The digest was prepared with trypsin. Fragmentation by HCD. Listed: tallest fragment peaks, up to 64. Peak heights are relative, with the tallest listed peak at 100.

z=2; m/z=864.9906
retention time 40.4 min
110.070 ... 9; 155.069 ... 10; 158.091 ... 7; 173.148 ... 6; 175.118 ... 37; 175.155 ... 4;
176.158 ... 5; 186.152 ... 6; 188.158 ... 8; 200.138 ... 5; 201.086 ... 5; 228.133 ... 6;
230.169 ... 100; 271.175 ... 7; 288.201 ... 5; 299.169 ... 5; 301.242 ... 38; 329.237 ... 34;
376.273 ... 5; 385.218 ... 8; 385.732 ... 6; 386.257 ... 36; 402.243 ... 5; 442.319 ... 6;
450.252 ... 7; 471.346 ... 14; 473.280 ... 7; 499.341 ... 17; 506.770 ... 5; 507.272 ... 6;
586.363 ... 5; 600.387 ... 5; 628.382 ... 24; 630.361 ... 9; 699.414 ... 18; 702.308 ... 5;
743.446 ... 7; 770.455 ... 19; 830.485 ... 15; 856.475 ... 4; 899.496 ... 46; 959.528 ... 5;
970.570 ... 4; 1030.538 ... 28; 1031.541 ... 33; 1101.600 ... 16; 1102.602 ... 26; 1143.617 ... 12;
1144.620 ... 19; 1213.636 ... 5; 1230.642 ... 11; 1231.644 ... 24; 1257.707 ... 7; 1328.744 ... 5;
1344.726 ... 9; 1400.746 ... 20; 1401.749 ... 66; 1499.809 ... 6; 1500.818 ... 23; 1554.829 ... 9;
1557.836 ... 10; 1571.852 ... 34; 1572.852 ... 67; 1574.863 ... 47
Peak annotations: 175.118 y(1); 288.201 y(2); 402.243 y(3); 473.280 y(4); 586.363 y(5); 830.485 y(7); 959.528 y(8); 1101.600 y(10); 1230.642 y(11); 1400.746 y(13); 329.237 b(1); 386.257 b(2); 499.341 b(3); 628.382 b(4); 699.414 b(5); 770.455 b(6); 899.496 b(7); 1030.538 b(8); 1143.617 b(9); 158.091 y(1)-NH3; 271.175 y(2)-NH3; 385.218 y(3)-NH3; 507.272 y(9)-NH3++; 301.242 a(1); 471.346 a(3); 600.387 a(4); 856.475 p-NH3++; 200.138 NL-CO internal; 201.086 EA internal; 228.133 NL internal; 299.169 LAN internal; 230.169 cleaved tag; 1031.541 b(8) iso1
First choice: [TMT6plex]-VGIEAAEMLLANLR
Estimated confidence: confident
Mods: a TMT 6/10/11-plex tag on the N-terminus; Share of listed intensity explained: 57%; Bonds covered: 13 of 13; Observed mass: 1727.967 Da